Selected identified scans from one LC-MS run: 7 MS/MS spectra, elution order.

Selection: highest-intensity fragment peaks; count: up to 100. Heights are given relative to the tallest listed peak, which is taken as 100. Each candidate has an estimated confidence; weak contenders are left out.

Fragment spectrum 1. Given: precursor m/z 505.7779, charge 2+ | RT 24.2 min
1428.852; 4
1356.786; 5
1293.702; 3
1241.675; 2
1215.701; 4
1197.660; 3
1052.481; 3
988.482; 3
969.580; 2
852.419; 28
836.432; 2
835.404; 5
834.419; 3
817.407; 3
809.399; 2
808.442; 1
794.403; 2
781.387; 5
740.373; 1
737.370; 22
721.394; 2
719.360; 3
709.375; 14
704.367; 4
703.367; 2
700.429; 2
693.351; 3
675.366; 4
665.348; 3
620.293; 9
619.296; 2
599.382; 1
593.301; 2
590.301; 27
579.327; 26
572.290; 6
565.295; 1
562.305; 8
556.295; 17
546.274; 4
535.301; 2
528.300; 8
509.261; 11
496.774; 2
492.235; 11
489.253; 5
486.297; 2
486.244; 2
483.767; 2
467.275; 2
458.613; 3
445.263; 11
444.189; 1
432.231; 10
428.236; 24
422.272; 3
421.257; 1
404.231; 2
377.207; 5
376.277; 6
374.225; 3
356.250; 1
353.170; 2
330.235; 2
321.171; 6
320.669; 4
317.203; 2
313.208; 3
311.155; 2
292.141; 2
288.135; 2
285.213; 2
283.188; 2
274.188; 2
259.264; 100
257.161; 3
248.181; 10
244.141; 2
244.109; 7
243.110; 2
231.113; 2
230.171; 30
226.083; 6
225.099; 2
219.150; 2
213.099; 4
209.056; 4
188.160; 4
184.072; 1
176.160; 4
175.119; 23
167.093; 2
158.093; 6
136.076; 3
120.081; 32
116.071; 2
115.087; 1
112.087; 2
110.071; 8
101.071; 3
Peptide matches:
- [+229.1629]-SDGTFVR [secure]
Explained peaks:
immonium R-NH3 112.087
immonium F 120.081
y1-NH3 158.093
y1 175.119
whole tag 230.171
y2-NH3 257.161
y2 274.188
b1 317.203
a2 404.231
y3 421.257
b2 432.231
b3 489.253
p-H2O^2+ 496.774
y5-NH3 562.305
b4-H2O 572.290
y5 579.327
b4 590.301
a5 709.375
b5-H2O 719.360
b5 737.370
a6 808.442
b6 836.432

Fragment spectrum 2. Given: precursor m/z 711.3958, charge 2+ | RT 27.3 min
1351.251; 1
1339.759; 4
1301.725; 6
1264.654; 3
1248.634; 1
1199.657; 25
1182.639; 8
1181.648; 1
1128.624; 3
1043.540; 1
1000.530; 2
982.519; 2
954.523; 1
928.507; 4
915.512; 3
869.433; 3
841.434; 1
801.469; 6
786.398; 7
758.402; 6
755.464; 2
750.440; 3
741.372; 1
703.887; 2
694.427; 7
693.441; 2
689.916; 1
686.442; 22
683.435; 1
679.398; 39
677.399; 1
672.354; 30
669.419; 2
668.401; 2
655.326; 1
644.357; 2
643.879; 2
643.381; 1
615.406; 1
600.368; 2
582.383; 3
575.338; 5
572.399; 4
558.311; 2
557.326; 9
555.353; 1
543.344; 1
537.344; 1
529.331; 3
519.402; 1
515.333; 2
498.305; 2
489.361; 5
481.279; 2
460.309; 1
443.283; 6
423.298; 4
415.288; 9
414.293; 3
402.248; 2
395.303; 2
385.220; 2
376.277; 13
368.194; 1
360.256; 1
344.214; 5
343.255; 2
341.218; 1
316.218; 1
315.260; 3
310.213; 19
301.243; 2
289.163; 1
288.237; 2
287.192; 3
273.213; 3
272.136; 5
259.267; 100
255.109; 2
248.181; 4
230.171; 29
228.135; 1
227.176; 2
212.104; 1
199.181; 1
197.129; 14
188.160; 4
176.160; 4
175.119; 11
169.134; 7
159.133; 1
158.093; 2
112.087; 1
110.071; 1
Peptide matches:
- [+229.1629]-GGVNDNM[+15.9949]IK[+229.1629] [secure]
Explained peaks:
whole tag 230.171
b1 287.192
a2 316.218
b2 344.214
y1 376.277
a3 415.288
b3 443.283
y2 489.361
a4 529.331
b4 557.326
y3-CH4SO 572.399
a5 644.357
b5-NH3 655.326
b5 672.354
p-CH4SO^2+ 679.398
y4-CH4SO 686.442
y4 750.440
a6 758.402
b6 786.398
y5-CH4SO 801.469
b7-CH4SO 869.433
y6-CH4SO 915.512
b8-CH4SO 982.519

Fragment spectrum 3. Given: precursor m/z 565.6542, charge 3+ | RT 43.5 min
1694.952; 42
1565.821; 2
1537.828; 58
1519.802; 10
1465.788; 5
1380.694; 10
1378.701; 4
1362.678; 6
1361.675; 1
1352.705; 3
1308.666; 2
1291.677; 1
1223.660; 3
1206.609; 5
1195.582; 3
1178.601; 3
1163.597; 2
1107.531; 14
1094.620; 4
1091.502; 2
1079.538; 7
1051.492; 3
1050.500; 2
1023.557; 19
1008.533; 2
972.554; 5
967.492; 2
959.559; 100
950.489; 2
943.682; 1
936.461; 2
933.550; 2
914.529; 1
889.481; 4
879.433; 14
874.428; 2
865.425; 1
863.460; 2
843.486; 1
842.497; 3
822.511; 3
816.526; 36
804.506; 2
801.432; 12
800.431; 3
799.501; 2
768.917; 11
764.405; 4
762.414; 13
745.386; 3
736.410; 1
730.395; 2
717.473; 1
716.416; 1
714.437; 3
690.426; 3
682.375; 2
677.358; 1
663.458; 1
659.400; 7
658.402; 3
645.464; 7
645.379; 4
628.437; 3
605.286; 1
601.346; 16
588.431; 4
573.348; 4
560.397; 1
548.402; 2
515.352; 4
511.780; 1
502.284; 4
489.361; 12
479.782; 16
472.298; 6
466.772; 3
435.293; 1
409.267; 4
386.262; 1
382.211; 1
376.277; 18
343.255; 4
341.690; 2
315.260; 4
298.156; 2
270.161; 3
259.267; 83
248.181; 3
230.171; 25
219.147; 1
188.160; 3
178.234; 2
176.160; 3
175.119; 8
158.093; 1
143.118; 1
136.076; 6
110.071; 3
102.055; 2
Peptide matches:
- [+229.1629]-FRGGDESEVLK[+229.1629] [probable]
Explained peaks:
immonium E 102.055
whole tag 230.171
y1 376.277
y2 489.361
y3 588.431
y4 717.473
b5-NH3 745.386
b5 762.414
y5 804.506
b6-NH3 874.428
y6 933.550
a8 1079.538
b8 1107.531
a9 1178.601
b9 1206.609
p 1694.952

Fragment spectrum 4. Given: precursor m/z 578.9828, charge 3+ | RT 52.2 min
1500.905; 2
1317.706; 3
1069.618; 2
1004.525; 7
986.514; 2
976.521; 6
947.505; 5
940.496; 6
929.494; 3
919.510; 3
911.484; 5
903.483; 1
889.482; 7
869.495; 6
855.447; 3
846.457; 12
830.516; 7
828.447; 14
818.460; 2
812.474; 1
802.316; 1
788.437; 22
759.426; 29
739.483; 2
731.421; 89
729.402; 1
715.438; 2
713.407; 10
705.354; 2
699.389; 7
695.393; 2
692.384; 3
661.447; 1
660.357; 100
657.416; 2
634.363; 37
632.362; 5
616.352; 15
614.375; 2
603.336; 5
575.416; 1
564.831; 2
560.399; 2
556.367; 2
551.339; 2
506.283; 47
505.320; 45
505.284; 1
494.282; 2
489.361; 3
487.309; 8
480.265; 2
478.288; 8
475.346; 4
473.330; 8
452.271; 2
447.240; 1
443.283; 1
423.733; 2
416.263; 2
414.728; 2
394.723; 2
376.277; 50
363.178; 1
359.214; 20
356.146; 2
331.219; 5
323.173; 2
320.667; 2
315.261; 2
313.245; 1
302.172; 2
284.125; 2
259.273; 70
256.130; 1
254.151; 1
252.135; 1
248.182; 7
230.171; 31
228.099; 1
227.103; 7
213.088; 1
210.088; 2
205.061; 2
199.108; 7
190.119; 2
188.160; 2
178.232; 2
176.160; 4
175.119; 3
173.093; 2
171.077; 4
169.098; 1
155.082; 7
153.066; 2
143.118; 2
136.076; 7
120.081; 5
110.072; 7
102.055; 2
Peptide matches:
- [+229.1629]-EFPGVSTGPEEK[+229.1629] [secure]
Explained peaks:
immonium E 102.055
immonium F 120.081
PG internal 155.082
PE-CO internal 199.108
PE internal 227.103
whole tag 230.171
PGV internal 254.151
TGP internal 256.130
GPE internal 284.125
a1 331.219
PEE internal 356.146
b1 359.214
y1 376.277
y5^2+ 394.723
a2 478.288
y2-H2O 487.309
y2 505.320
b2 506.283
b3 603.336
y3-H2O 616.352
a4 632.362
y3 634.363
b4 660.357
y4-H2O 713.407
y4 731.421
b5 759.426
y5 788.437
a6 818.460
b6-H2O 828.447
b6 846.457
y6 889.482
a7 919.510
b7-H2O 929.494
b7 947.505
y7 976.521
b8-H2O 986.514
b8 1004.525

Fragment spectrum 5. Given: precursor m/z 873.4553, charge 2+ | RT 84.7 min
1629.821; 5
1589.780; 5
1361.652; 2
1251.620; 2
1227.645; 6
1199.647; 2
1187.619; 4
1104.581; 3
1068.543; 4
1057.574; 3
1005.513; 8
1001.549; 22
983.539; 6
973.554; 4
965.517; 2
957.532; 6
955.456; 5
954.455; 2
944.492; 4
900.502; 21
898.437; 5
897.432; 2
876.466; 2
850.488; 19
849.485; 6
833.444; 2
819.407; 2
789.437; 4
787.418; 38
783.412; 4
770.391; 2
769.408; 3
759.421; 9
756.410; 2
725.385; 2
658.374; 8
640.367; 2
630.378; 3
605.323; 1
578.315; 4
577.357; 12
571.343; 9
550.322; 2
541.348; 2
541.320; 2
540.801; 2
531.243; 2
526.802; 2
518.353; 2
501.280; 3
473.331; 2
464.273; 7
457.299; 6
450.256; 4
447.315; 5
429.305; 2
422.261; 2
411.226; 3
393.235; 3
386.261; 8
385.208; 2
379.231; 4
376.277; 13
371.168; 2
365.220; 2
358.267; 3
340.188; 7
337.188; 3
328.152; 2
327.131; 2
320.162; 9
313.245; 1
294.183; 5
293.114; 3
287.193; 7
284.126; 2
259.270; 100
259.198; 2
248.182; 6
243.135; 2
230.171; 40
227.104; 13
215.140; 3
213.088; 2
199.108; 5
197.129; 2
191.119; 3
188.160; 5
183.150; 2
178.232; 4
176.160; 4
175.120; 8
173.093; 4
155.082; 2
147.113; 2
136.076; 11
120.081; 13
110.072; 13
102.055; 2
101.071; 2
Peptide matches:
- [+229.1629]-GYQFGDGIYEVIR [probable]
Explained peaks:
immonium Q 101.071
immonium E 102.055
immonium F 120.081
immonium Y 136.076
y1 175.120
whole tag 230.171
a1 259.198
b1 287.193
a2 422.261
b2 450.256
a3 550.322
b3 578.315
b4 725.385
y7 849.485
b6 897.432
b7 954.455

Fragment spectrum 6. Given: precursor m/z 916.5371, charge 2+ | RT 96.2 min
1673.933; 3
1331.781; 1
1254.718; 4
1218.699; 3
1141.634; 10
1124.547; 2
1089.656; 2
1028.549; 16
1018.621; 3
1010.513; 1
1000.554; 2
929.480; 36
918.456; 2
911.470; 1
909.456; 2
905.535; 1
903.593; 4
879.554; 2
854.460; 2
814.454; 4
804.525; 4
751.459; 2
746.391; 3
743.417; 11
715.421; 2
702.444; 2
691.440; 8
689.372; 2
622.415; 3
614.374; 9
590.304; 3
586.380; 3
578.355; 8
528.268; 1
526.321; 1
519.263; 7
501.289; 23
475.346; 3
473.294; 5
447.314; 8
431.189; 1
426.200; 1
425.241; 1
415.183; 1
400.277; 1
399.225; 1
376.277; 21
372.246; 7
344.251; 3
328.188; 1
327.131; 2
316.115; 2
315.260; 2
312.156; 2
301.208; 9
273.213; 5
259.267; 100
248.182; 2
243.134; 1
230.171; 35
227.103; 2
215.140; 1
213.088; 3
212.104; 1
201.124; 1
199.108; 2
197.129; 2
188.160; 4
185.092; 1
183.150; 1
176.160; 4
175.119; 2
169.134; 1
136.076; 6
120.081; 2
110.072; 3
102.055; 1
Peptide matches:
- [+229.1629]-AAEIEADVILMAK[+229.1629] [secure]
Explained peaks:
immonium E 102.055
EI-CO internal 215.140
whole tag 230.171
EI internal 243.134
a1 273.213
b1 301.208
EAD internal 316.115
DVI internal 328.188
a2 344.251
b2 372.246
y1 376.277
ADVI internal 399.225
EADV internal 415.183
y2 447.314
a3 473.294
b3 501.289
y3 578.355
a4 586.380
b4 614.374
y4 691.440
a5 715.421
b5 743.417
y5 804.525
b6 814.454
y6 903.593
b7-H2O 911.470
b7 929.480
a8 1000.554
y7 1018.621
b8 1028.549
y8 1089.656
b9 1141.634
y9 1218.699
b10 1254.718
y10 1331.781

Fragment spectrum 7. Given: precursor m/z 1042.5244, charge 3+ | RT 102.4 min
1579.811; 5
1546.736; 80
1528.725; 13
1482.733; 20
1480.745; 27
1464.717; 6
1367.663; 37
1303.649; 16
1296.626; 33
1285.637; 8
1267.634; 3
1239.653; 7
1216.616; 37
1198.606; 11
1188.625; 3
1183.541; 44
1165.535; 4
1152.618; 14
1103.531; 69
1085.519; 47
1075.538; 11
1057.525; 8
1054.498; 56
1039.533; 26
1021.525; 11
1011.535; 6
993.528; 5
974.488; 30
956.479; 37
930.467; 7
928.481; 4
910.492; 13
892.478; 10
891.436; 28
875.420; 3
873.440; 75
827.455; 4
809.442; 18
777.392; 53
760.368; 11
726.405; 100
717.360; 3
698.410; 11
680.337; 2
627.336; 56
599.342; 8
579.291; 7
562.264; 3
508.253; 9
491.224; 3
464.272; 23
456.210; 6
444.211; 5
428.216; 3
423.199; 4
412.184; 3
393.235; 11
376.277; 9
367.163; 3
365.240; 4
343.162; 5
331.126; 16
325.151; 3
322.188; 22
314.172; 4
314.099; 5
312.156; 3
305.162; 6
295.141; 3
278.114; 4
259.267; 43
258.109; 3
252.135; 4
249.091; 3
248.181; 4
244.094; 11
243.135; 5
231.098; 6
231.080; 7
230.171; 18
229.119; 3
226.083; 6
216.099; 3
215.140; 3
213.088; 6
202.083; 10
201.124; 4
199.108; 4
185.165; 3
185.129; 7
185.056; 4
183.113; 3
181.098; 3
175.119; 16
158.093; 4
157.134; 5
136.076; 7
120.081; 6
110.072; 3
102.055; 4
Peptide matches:
- [+229.1629]-YAYVM[+15.9949]TELSNEVIALEYNPTAGEFR [probable]
Explained peaks:
immonium E 102.055
immonium F 120.081
immonium Y 136.076
IA-CO internal 157.134
y1-NH3 158.093
y1 175.119
PT-H2O internal 181.098
LS-H2O internal 183.113
IA internal 185.129
PT internal 199.108
LS internal 201.124
SN internal 202.083
TE-H2O internal 213.088
EL-CO internal 215.140
NE-CO internal 216.099
NE-H2O internal 226.083
EV internal 229.119
whole tag 230.171
M[+15.9949]T-H2O internal 231.080
TE internal 231.098
EL internal 243.135
NE internal 244.094
M[+15.9949]T internal 249.091
AGE internal 258.109
YN internal 278.114
y2-NH3 305.162
ALE internal 314.172
y2 322.188
NEV-H2O internal 325.151
SNE internal 331.126
NEV internal 343.162
a1 365.240
b1 393.235
ELSN internal 444.211
PTAGE internal 456.210
b2 464.272
y4-NH3 491.224
y4 508.253
y5-NH3 562.264
y5 579.291
a3 599.342
b3 627.336
y6 680.337
a4 698.410
b4 726.405
y7-NH3 760.368
y7 777.392
b5-CH4SO 809.442
b5 873.440
y8 891.436
b6-CH4SO 910.492
b6-H2O 956.479
b6 974.488
b7-CH4SO 1039.533
y9 1054.498
a7 1075.538
b7-H2O 1085.519
b7 1103.531
b8-CH4SO 1152.618
y10-H2O 1165.535
y10 1183.541
a8 1188.625
b8-H2O 1198.606
b8 1216.616
b9-CH4SO 1239.653
b9-H2O 1285.637
y11 1296.626
b9 1303.649
y12 1367.663
y13 1480.745
b11-CH4SO 1482.733
b11-H2O 1528.725
b11 1546.736
y14 1579.811

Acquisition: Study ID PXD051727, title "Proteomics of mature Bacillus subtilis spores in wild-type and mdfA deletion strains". Source organism: Bacillus subtilis PY79. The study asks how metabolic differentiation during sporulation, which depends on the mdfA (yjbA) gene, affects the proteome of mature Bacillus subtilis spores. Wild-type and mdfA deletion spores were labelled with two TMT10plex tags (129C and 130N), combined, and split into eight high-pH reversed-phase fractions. The sample: strain: PY79; material: mature spores; extract: high pH reversed-phase peptide fraction; fraction: 3. Peptides were generated by digestion with trypsin. Analysis was carried out on Orbitrap Fusion.